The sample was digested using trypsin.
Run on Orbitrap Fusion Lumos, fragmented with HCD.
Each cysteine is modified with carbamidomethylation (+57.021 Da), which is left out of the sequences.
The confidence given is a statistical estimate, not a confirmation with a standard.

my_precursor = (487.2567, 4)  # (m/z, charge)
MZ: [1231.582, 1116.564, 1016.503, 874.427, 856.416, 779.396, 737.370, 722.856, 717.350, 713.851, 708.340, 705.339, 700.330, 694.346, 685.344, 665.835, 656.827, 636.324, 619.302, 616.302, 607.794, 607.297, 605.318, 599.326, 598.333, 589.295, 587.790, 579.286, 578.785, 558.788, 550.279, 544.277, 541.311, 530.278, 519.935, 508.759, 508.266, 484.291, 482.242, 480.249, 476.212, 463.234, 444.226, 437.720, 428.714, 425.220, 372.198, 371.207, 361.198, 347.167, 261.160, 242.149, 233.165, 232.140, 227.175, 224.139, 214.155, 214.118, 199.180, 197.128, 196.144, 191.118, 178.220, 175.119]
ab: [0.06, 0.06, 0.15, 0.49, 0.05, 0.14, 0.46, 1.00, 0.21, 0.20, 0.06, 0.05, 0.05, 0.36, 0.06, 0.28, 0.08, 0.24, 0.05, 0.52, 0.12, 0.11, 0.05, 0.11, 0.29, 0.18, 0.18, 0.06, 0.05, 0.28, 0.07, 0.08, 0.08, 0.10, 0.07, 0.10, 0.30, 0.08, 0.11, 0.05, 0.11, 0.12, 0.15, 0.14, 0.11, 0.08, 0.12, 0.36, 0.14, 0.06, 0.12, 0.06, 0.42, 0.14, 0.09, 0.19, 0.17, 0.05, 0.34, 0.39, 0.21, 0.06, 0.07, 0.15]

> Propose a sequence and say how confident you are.
QIFLGGVDK[GG]HTQFWR
Assignment confidence: 0.99

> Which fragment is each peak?
y_1 at 175.119; y_2 at 361.198; y_3 at 508.266; y_4 at 636.324; y_5 at 737.370; y_6 at 874.427; y_6++ at 437.720; y_7 at 1116.564; y_7++ at 558.788; y_8 at 1231.582; y_8++ at 616.302; y_9++ at 665.835; y_9+++ at 444.226; y_10++ at 694.346; y_10+++ at 463.234; y_11++ at 722.856; y_11+++ at 482.242; y_12++ at 779.396; y_12+++ at 519.935; b_2 at 242.149; b_10++ at 605.318; b_12+++ at 480.249; y_4-NH3 at 619.302; y_6-H2O at 856.416; y_6-H2O++ at 428.714; y_7-NH3++ at 550.279; y_8-H2O++ at 607.297; y_8-NH3++ at 607.794; y_9-H2O++ at 656.827; y_10-H2O++ at 685.344; y_11-H2O++ at 713.851; b_2-H2O at 224.139; b_3-H2O at 371.207; b_4-H2O at 484.291; b_5-H2O at 541.311; b_6-H2O at 598.333; a_2 at 214.155; int GGV at 214.118; int IF-CO at 233.165; int IF at 261.160

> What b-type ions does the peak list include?
b2, b10 and b12.

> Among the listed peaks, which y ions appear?
y1, y2, y3, y4, y5, y6, y7, y8, y9, y10, y11 and y12.